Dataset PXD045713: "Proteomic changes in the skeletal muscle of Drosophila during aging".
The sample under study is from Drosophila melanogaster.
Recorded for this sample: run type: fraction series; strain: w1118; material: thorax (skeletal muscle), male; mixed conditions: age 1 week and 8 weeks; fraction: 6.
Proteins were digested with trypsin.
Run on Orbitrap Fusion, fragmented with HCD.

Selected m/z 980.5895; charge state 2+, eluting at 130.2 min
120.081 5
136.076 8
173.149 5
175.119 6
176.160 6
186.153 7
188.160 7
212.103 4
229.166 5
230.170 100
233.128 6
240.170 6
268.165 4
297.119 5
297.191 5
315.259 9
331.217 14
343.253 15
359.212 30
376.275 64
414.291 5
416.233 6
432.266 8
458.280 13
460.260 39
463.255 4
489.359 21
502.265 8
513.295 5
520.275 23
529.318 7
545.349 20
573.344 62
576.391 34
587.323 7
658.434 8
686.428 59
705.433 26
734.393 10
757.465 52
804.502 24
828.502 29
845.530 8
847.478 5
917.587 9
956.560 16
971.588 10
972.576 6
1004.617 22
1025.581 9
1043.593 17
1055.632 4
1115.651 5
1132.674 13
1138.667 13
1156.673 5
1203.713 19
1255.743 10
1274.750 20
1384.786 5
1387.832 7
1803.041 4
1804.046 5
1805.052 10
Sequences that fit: {"(+229.16)-ETLLAAQSIVESLK(+229.16)": "confident, 99%"}
Mods: a TMT 6/10/11-plex tag on the N-terminus and a TMT 6/10/11-plex tag on K14
Elemental formula: C82[13C]8H156N18[15N]2O27
Calculated monoisotopic mass: 1959.1658 Da
Precursor mass error: -0.7 ppm
Intensity explained: 77%
Bonds covered: 13 of 13
Neutral mass: 1959.164 Da
Order not shown by the fragments: none
Explained peaks:
376.275 → y1+
489.359 → y2+
576.391 → y3+
705.433 → y4+
804.502 → y5+
917.587 → y6+
1004.617 → y7+
1132.674 → y8+
1203.713 → y9+
1274.750 → y10+
1387.832 → y11+
359.212 → b1+
460.260 → b2+
573.344 → b3+
686.428 → b4+
757.465 → b5+
828.502 → b6+
956.560 → b7+
1043.593 → b8+
1156.673 → b9+
1255.743 → b10+
1384.786 → b11+
1115.651 → y8-NH3+
1025.581 → b8-H2O+
1138.667 → b9-H2O+
331.217 → a1+
432.266 → a2+
545.349 → a3+
658.434 → a4+
971.588 → prec-H2O++
230.170 → whole tag